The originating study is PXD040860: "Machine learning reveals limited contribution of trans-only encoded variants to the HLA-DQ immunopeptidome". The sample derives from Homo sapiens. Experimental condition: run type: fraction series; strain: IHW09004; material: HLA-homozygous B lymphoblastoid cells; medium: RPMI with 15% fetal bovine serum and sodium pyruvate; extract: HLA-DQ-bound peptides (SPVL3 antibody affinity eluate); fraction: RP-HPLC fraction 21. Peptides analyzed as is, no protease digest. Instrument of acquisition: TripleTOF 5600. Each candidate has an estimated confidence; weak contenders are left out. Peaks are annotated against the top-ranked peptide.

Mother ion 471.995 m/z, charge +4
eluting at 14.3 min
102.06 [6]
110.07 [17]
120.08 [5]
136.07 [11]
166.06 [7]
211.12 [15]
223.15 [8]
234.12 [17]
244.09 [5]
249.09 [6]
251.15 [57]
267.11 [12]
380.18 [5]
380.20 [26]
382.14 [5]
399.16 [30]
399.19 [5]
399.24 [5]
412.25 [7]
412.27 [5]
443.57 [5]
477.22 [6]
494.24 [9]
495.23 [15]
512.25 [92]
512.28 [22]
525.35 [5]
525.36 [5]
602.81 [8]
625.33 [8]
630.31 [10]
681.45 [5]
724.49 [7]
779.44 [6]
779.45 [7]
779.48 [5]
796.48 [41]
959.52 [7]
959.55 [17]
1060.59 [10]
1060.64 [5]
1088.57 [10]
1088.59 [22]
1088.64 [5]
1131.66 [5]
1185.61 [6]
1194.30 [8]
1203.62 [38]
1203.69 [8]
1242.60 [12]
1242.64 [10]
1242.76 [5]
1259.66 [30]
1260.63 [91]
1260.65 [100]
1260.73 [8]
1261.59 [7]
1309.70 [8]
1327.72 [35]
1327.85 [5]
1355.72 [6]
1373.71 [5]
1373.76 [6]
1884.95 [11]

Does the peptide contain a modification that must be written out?
No, none.

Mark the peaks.
399.16  y3
512.25  y4
625.33  y5
399.19  y7++
412.27  b4
525.35  b5
681.45  b6
796.48  b7
959.55  b8
1088.59  b9
1203.62  b10
1260.63  b11
1373.71  b12
244.09  y2-H2O
494.24  y4-H2O
495.23  y4-NH3
211.12  b2-NH3
779.45  b7-NH3
1185.61  b10-H2O
1242.64  b11-H2O
1355.72  b12-H2O
1060.59  a9
1884.95  parent
223.15  int(LH-CO)
251.15  int(LH)
267.11  int(HE)
380.20  int(LHE)
102.06  imm E
110.07  imm H
136.07  imm Y

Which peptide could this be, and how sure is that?
1. ARALIRDYEDGILHEN 99%